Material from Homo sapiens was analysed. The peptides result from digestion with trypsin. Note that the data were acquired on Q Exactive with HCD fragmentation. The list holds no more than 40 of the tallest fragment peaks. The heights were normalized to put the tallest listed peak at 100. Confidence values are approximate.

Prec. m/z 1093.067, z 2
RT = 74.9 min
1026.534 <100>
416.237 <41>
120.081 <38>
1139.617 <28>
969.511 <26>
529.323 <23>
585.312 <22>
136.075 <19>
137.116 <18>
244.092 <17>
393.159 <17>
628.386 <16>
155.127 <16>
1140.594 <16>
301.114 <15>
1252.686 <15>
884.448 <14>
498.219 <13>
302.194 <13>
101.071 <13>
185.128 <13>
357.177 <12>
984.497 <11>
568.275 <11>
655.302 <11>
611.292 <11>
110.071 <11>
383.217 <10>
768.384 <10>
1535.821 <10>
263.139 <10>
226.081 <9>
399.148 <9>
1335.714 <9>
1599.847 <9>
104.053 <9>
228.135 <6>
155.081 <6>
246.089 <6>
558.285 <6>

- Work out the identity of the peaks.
  155.127 [y1+]; 302.194 [y2+]; 416.237 [y3+]; 529.323 [y4+]; 628.386 [y5+]; 969.511 [y8+]; 1026.534 [y9+]; 1139.617 [y10+]; 1252.686 [y11+]; 1599.847 [y14+]; 137.116 [y1-H2O+]; 155.081 [b2-H2O+]; 399.148 [b4-NH3+]; 568.275 [b6-H2O+]; 655.302 [b7-H2O+]; 768.384 [b8-H2O+]; 226.081 [internal NE-H2O]; 228.135 [internal IN]; 244.092 [internal NE]; 301.114 [internal NEG]; 104.053 [imm(M)]; 120.081 [imm(F)]

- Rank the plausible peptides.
  - ATNEGLSLM[Oxidation]LIGPEDVINFK[Label:13C(6)15N(2)]	99%

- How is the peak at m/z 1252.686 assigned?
  The peak at m/z 1252.686 comes from y11+, that is, the last 11 residues (LIGPEDVINFK), charge 1+.